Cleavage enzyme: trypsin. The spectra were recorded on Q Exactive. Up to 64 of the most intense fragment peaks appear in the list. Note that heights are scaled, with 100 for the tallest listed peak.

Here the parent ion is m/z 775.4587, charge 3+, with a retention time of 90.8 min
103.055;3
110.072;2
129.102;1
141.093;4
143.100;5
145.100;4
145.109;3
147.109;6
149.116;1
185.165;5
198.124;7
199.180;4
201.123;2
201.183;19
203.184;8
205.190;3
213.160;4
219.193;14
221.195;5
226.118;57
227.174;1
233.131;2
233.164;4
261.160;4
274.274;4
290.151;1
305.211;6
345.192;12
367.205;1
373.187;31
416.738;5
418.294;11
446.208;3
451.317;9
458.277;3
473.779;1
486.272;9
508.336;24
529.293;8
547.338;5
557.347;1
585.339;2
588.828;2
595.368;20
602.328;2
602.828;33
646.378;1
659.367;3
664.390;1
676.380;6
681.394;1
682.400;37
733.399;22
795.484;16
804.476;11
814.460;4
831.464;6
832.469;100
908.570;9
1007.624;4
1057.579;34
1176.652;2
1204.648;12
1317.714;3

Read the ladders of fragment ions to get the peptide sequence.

Precursor m/z = 775.4587, charge = 3+, neutral mass = 2323.354 Da.

y-ion ladder, read starting at the C-terminus, from H2O plus a proton (19.018):
y1 451.317: +432.299 = K(+304.21)
y2 508.336: +57.019 = G
y3 595.368: +87.032 = S
y4 682.400: +87.032 = S
y5 795.484: +113.084 = L/I
y6 908.570: +113.086 = L/I
y7 1007.624: +99.054 = V
End of the y ladder to MH+: 1316.74 = unidentified residues

Take a proton (1.007) as the start and read the b series from the N-terminus:
b1 418.294: +417.287 = L/I with the terminal +304.21
b2 547.338: +129.044 = E
b3 676.380: +129.042 = E
b4 733.399: +57.019 = G
b5 832.469: +99.070 = V
b7 1057.579: +225.110 = maybe P + Q; order not shown
b8 1204.648: +147.069 = F

Given the precursor mass, the b ion at 1204.648 and the y ion at 1007.624 break bonds that are 113.10 apart: L/I

That gives [+304.2054]-LEEGV<gap 225.110>FLVLLSSGK[+304.2054]; these steps do not settle the rest. L is written for L/I.

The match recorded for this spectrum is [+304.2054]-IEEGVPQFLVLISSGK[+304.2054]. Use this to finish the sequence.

- PQ: calculated 225.111, observed 225.110
Peptide mass: 2323.361 Da (calculated).

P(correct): 0.99
Fragment assignments: 185.165 internal LV-CO | 198.124 internal PQ-CO | 199.180 internal LI-CO | 201.123 internal IS | 213.160 internal LV | 226.118 internal PQ | 227.174 internal LI | 233.164 internal FL-CO | 261.160 internal FL | 305.211 whole tag | 373.187 internal PQF | 418.294 b_1 | 451.317 y_1 | 486.272 internal PQFL | 508.336 y_2 | 547.338 b_2 | 585.339 internal PQFLV | 595.368 y_3 | 664.390 y_4-H2O | 676.380 b_3 | 682.400 y_4 | 733.399 b_4 | 795.484 y_5 | 804.476 a_5 | 814.460 b_5-H2O | 832.469 b_5 | 908.570 y_6 | 1007.624 y_7 | 1057.579 b_7 | 1176.652 a_8 | 1204.648 b_8